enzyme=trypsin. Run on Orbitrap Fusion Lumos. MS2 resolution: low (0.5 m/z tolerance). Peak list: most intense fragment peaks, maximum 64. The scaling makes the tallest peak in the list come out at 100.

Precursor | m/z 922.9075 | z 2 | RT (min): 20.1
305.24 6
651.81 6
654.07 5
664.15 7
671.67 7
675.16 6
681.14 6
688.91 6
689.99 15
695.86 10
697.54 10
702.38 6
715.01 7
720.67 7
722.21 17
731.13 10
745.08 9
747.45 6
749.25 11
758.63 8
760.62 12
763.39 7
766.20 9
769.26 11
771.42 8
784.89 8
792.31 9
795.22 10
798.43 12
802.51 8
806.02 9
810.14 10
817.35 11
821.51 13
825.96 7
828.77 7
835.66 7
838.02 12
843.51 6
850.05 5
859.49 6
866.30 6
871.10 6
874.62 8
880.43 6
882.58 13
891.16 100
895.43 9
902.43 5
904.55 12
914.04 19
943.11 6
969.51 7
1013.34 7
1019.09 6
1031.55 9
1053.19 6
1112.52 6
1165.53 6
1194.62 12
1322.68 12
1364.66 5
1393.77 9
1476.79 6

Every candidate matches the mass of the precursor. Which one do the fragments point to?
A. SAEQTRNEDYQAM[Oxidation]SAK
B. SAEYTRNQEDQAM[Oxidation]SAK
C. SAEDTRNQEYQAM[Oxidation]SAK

SAEDTRNQEYQAM[Oxidation]SAK, candidate C.

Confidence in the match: firm
Peak annotations: 305.24 [y3] | 671.67 [y11++] | 697.54 [b12++] | 722.21 [y12++] | 902.43 [b8] | 914.04 [prec-H2O++] | 1031.55 [b9] | 1194.62 [b10] | 1322.68 [b11] | 1393.77 [b12]